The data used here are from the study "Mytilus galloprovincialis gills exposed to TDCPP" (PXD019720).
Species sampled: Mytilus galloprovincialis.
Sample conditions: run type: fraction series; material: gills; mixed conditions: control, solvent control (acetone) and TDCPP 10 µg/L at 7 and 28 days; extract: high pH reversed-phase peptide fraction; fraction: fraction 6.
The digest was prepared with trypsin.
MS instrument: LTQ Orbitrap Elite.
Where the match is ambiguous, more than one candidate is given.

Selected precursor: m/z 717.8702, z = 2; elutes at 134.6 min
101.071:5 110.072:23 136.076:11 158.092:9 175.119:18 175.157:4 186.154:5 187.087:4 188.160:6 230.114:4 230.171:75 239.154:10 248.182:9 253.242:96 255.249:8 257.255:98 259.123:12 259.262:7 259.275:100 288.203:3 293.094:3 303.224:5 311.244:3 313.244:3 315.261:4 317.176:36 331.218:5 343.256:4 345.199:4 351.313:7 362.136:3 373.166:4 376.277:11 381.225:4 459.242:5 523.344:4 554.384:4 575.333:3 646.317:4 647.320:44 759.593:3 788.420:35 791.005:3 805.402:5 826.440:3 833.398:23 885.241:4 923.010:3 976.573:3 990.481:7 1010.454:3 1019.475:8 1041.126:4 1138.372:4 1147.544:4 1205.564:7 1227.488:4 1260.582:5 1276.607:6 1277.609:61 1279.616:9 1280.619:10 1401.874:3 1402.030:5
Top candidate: [TMT6plex]-TNSDWWQIR
Confidence: 99%
Mods: a TMT 6/10/11-plex tag on the N-terminus
Theoretical neutral mass: 1433.7255 Da
Precursor mass error: +0.3 ppm
Intensity explained: 28%
Bond coverage: 7 of 8
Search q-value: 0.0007
Assigned peaks:
- 101.071: immonium Q
- 158.092: y1-NH3
- 175.119: y1
- 230.171: intact tag
- 288.203: y2
- 303.224: a1
- 331.218: b1
- 647.320: b4
- 788.420: y5
- 805.402: a5
- 833.398: b5
- 990.481: y7
- 1019.475: b6
- 1147.544: b7